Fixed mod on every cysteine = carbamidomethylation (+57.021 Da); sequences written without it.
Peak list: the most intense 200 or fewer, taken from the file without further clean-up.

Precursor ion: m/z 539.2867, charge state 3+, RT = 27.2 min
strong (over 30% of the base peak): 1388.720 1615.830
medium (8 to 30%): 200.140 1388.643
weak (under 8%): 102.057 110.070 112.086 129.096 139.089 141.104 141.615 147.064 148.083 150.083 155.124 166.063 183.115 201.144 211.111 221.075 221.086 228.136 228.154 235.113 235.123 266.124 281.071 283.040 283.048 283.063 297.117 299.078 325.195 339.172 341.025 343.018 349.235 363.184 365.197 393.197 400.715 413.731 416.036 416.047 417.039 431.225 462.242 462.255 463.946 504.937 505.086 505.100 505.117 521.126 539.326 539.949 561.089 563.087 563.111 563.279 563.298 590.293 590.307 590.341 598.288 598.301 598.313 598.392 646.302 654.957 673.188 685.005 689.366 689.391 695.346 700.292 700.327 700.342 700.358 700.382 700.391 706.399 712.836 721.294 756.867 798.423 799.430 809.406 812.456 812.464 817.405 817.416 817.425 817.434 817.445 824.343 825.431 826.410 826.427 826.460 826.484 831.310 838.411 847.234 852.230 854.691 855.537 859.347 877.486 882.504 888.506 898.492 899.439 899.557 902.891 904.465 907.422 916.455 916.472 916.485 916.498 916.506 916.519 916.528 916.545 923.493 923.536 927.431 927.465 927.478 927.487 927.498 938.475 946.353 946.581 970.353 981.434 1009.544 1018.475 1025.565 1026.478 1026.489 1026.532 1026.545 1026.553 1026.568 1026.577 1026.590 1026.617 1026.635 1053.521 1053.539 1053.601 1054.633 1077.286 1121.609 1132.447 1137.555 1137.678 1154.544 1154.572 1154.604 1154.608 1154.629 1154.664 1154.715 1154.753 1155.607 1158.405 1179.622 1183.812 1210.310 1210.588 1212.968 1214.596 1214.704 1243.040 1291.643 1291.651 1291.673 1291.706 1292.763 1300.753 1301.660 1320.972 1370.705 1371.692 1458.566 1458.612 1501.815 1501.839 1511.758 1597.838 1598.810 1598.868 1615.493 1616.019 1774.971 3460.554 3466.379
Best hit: NLPHQVQVHPQYR - probable
Mods: none
Formula: C72H110N24O19
Calculated mass: 1614.8379 Da
Error: +0.2 ppm
Explained intensity: 26%
Bond coverage: 9 of 12
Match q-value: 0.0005
Order not fixed by the main ion series: P10-R13
Assigned peaks: 110.070 = immonium H, 112.086 = immonium R-NH3, 200.140 = a2, 201.144 = a2 13C, 211.111 = b2-NH3, 228.136 = b2, 431.225 = y10³⁺, 462.242 = b4, 563.298 = y4, 590.307 = b5, 689.366 = b6, 700.358 = y5, 799.430 = y6, 817.434 = b7, 888.506 = a8, 898.492 = b8-H2O, 916.498 = b8, 927.478 = y7, 1025.565 = a9, 1026.545 = y8, 1053.539 = b9, 1154.608 = y9, 1291.673 = y10, 1388.720 = y11, 1501.815 = y12

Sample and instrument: The sample analysed here came from Gossypium hirsutum. Digestion enzyme: trypsin. MS instrument: TripleTOF 6600.